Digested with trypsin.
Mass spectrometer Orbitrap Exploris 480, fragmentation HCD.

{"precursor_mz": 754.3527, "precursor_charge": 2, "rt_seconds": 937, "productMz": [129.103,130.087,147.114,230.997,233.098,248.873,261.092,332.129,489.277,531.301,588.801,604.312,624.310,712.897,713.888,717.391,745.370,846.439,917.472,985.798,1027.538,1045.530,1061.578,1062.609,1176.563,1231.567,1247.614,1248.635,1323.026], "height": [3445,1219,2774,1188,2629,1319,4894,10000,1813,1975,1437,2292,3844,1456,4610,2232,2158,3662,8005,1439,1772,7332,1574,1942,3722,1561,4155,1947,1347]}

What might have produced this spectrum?
MEAMQAELDRGEK
Match probability: 99%

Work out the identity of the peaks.
- 147.114: y1+
- 489.277: y4+
- 604.312: y5+
- 717.391: y6+
- 846.439: y7+
- 917.472: y8+
- 1045.530: y9+
- 1176.563: y10+
- 588.801: y10++
- 1247.614: y11+
- 624.310: y11++
- 261.092: b2+
- 332.129: b3+
- 129.103: y1-H2O+
- 130.087: y1-NH3+
- 1027.538: y9-H2O+
- 233.098: a2+